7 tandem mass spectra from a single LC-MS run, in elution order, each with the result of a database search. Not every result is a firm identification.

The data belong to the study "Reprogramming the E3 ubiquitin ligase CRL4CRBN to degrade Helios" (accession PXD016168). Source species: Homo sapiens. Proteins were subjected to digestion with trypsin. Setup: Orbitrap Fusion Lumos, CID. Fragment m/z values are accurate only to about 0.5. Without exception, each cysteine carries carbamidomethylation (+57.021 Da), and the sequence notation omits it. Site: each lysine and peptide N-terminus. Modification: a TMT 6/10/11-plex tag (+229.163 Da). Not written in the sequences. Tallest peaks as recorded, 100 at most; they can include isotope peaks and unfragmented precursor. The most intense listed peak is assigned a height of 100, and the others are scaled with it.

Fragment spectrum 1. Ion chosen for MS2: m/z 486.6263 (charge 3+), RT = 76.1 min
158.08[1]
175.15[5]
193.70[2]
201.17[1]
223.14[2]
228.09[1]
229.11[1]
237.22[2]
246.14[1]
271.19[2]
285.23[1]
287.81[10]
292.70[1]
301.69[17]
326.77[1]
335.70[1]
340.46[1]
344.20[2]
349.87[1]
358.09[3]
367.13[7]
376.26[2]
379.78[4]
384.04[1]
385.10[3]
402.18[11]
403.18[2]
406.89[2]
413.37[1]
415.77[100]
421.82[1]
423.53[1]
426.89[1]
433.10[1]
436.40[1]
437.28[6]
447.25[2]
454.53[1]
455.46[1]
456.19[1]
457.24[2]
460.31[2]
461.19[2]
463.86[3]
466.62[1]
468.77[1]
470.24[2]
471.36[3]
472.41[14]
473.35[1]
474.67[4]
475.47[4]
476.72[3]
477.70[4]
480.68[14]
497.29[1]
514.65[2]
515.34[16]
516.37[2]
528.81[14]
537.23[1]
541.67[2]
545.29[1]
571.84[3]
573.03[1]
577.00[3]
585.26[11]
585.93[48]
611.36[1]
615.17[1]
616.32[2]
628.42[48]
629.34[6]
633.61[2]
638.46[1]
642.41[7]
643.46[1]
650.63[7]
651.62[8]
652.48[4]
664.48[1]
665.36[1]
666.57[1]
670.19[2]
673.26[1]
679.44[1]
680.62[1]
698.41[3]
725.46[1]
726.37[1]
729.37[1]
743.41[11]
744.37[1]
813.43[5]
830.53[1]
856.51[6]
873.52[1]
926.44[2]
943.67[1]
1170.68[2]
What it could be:
  RSEIDLLNIR (confidence 99%)
PTMs: only the fixed ones
Formula: C60[13C]4H113N18[15N]O19
Termini: one end was not made by the enzyme
Peak identities:
175.15 y1
237.22 b2(2+)
301.69 b3(2+)
402.18 y3
403.18 y3 iso1
406.89 b5-18(2+)
415.77 b5(2+)
472.41 b6(2+)
480.68 p-18(3+)
515.34 y4
516.37 y4 iso1
528.81 b7(2+)
577.00 b8-18(2+)
585.26 b3-17
585.93 b8(2+)
628.42 y5
629.34 y5 iso1
642.41 b9(2+)
698.41 b4-17
743.41 y6
744.37 y6 iso1
813.43 b5-17
856.51 y7

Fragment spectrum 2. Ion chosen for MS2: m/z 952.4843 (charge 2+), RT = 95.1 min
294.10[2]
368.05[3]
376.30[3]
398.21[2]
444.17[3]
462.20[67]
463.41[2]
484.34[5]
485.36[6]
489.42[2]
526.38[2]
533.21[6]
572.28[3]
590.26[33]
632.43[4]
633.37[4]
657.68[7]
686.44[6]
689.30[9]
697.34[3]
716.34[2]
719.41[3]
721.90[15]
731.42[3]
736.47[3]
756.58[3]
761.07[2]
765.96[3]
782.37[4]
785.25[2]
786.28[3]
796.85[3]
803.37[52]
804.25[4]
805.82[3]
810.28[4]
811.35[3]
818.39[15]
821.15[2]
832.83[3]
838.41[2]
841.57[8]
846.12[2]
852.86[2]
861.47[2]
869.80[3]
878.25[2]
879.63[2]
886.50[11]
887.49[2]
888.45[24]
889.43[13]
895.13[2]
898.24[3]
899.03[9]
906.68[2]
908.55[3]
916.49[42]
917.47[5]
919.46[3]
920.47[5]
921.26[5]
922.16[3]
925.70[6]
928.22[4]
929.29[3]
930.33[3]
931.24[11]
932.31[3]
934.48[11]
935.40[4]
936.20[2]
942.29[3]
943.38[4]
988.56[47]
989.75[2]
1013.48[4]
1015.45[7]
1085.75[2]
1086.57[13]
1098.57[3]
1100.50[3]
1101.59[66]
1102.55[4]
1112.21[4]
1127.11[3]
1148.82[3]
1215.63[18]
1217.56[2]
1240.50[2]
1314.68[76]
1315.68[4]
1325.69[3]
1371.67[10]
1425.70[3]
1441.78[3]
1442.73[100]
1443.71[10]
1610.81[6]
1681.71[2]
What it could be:
  TNCNVAVINVGAPAAGM(+15.99) (confidence 99%)
PTMs: oxidation on M17
Formula: C76[13C]4H135N22[15N]O26S2
Termini: one end was not made by the enzyme
Peak identities:
294.10 y3
444.17 y5-18
462.20 y5
533.21 y6
572.28 y7-18
590.26 y7
689.30 y8
719.41 b4
803.37 y9
804.25 y9 iso1
818.39 b5
861.47 a6
889.43 b6
916.49 y10
917.47 y10 iso1
988.56 b7
989.75 b7 iso1
1015.45 y11
1086.57 y12
1101.59 b8
1102.55 b8 iso1
1215.63 b9
1314.68 b10
1315.68 b10 iso1
1371.67 b11
1425.70 b12-17
1442.73 b12
1443.71 b12 iso1
1610.81 b14

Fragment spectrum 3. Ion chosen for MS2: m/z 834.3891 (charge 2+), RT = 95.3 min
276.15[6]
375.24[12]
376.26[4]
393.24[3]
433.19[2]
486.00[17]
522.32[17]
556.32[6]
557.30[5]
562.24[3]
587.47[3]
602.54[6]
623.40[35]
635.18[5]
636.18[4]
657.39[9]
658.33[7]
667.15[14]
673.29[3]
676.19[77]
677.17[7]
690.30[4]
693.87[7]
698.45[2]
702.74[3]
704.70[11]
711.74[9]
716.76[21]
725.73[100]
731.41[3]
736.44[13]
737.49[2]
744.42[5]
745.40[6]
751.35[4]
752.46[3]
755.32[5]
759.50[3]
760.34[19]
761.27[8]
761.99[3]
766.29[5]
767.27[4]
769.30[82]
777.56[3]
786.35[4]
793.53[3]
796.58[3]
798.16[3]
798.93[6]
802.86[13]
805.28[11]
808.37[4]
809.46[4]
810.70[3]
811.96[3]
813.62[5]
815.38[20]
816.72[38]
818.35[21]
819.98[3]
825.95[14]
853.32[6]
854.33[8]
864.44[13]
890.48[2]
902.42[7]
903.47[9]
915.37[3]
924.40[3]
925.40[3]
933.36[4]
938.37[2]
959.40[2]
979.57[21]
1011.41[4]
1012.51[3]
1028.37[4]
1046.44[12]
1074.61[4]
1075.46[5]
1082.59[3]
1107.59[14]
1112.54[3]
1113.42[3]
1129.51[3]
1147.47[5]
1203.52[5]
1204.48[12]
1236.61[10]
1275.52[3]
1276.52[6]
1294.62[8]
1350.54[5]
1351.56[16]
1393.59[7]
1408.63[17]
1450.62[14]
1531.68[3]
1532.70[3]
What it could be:
  YYTSASGDEM(+15.99)VSL (confidence 90%)
PTMs: oxidation on M10
Formula: C69[13C]4H111N14[15N]O27S
Termini: one end was not made by the enzyme
Peak identities:
393.24 b1
556.32 b2
657.39 b3
744.42 b4
766.29 y7
815.38 b5
853.32 y8
902.42 b6
924.40 y9
959.40 b7
1011.41 y10
1012.51 y10 iso1
1046.44 a8
1074.61 b8
1112.54 y11
1203.52 b9
1275.52 y12
1350.54 b10

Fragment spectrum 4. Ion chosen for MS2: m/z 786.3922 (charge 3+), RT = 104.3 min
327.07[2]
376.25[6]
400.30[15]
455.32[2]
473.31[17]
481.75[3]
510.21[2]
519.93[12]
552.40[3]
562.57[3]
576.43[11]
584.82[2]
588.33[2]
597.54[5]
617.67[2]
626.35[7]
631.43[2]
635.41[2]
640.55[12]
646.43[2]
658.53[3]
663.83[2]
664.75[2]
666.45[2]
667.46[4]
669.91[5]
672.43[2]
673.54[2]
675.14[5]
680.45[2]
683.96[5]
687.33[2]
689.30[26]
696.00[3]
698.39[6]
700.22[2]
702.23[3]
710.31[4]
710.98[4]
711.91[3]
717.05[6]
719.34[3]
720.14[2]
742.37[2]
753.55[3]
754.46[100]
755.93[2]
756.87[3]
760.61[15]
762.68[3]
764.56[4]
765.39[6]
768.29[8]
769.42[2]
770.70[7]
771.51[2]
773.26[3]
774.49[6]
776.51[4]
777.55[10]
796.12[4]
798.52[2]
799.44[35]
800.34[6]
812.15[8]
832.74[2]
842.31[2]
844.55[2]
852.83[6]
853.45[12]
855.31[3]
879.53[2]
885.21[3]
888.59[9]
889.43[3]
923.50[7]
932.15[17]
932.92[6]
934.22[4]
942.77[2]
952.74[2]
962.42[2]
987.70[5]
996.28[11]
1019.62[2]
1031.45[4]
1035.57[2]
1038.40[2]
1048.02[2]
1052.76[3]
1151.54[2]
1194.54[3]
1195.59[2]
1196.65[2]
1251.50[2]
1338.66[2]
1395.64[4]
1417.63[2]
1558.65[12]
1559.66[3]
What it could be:
  LQ(+0.98)DLDTDYGSGYPNDPK (confidence 90%)
PTMs: deamidation on Q2
Formula: C98[13C]8H159N21[15N]2O37
Peak identities:
376.25 y1
400.30 y5(2+)
473.31 y2
626.35 b9(2+)
669.91 b10(2+)
689.30 b11-18(2+)
698.39 b11(2+)
799.44 y5
800.34 y5 iso1
888.59 a6
1031.45 b7
1194.54 b8
1195.59 b8 iso1
1251.50 b9
1338.66 b10
1395.64 b11
1558.65 b12
1559.66 b12 iso1

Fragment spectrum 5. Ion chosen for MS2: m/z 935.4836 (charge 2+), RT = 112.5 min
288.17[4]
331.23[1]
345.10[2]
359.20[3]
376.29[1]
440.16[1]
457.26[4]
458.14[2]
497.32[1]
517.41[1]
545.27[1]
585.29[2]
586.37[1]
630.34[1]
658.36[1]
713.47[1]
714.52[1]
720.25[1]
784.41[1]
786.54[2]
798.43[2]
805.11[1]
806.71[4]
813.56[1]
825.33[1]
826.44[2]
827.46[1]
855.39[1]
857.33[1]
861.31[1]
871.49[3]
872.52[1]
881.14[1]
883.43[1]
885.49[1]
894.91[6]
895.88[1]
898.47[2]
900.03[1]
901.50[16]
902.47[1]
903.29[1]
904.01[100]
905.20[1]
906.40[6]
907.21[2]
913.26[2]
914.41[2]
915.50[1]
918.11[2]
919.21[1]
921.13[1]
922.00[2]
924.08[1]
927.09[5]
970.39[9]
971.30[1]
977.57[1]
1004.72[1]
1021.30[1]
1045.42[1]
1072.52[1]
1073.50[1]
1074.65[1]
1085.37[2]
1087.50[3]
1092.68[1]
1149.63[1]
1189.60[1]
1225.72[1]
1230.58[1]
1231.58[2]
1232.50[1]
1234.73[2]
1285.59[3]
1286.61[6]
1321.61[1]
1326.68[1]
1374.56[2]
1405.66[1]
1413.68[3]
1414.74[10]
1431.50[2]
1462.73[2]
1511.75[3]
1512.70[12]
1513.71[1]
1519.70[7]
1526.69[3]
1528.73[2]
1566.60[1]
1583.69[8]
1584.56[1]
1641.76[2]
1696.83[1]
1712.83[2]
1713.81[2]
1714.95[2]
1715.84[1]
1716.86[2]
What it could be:
  EPEPNFQ(+0.98)LLDNPAR (confidence 30%)
  EPEPN(+0.98)FQLLDNPAR (confidence 10%)
  anything else (confidence 60%)
Peak identities, assuming the first:
359.20 b1
457.26 y4
585.29 b3
586.37 b3 iso1
1285.59 y11
1413.68 b10
1414.74 y12
1511.75 y13

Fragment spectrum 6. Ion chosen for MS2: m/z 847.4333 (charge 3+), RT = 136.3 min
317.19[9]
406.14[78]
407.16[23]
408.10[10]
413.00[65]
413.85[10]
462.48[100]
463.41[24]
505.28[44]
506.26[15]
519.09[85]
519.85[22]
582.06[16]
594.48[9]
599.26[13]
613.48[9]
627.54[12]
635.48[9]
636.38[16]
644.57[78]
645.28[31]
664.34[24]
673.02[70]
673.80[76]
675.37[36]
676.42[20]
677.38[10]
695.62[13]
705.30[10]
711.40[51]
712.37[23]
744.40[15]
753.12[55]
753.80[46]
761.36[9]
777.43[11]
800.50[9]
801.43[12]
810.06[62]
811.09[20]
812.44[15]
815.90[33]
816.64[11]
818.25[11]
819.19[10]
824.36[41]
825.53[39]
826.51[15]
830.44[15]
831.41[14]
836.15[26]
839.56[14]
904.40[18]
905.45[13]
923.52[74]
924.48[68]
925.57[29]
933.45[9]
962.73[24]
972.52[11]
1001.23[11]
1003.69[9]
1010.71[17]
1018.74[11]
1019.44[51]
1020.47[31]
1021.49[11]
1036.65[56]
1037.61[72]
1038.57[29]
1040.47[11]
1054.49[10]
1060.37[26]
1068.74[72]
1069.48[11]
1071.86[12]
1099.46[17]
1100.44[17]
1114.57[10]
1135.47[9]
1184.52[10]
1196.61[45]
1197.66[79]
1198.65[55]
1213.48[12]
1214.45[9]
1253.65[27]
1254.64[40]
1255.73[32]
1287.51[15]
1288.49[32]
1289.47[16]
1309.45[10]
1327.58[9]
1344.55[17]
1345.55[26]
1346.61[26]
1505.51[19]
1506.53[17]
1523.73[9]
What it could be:
  SPPTVLVICGPGNN(+0.98)GGDGLVCAR (confidence 90%)
PTMs: deamidation on N14
Formula: C104[13C]4H179N30[15N]O35S2
Peak identities:
317.19 b1
406.14 y3
407.16 y3 iso1
505.28 y4
506.26 y4 iso1
644.57 y13(2+)
673.02 y14(2+)
675.37 y6
676.42 y6 iso1
711.40 b5
712.37 b5 iso1
753.12 y15(2+)
761.36 b13(2+)
824.36 b6
904.40 y9
905.45 y9 iso1
923.52 b7
933.45 b17(2+)
1018.74 b19(2+)
1019.44 y10
1020.47 y10 iso1
1036.65 b8
1196.61 b9
1253.65 b10
1287.51 y13
1327.58 y14-17
1344.55 y14

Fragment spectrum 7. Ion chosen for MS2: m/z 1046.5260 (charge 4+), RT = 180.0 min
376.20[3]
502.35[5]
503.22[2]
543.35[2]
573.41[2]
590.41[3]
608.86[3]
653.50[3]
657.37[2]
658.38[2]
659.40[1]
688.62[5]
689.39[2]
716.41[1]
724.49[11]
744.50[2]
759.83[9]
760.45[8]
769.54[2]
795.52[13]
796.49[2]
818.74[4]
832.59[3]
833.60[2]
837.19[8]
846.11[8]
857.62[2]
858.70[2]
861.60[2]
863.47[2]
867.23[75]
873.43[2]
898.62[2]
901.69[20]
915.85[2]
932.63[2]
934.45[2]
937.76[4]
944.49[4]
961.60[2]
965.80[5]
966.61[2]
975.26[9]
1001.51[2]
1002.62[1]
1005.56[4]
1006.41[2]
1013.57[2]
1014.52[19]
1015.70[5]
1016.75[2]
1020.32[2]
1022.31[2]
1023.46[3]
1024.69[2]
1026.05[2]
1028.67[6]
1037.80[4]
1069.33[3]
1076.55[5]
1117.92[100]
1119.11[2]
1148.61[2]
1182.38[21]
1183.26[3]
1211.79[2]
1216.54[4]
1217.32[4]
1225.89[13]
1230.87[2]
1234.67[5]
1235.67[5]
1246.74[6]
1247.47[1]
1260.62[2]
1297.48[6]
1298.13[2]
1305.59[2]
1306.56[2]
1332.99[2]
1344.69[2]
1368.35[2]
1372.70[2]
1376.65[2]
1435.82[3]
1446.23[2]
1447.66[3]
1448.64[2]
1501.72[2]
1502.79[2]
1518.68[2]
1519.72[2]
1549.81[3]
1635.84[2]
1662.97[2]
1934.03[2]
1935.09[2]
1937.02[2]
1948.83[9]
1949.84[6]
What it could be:
  SMTNEAAAASAAAAAATEEPPPPLPPPPEPISTEPVETSR picked at isotope +1 (confidence 99%)
PTMs: only the fixed ones
Formula: C178[13C]4H290N45[15N]O64S
Peak identities:
573.41 y5-18
724.49 b14(2+)
759.83 b15(2+)
795.52 b16(2+)
846.11 b17(2+)
867.23 y16(2+)
901.69 b18-18(2+) or y8-17
975.26 b19(2+)
1014.52 b20-18(2+)
1023.46 b20(2+)
1069.33 y20(2+)
1076.55 b9
1117.92 y21(2+)
1182.38 y22(2+)
1225.89 b24(2+)
1234.67 b11
1246.74 y23(2+)
1297.48 y24(2+)
1305.59 b12
1306.56 b12 iso1
1332.99 y25(2+)
1376.65 b13
1447.66 b14
1448.64 b14 iso1
1948.83 b19
1949.84 b19 iso1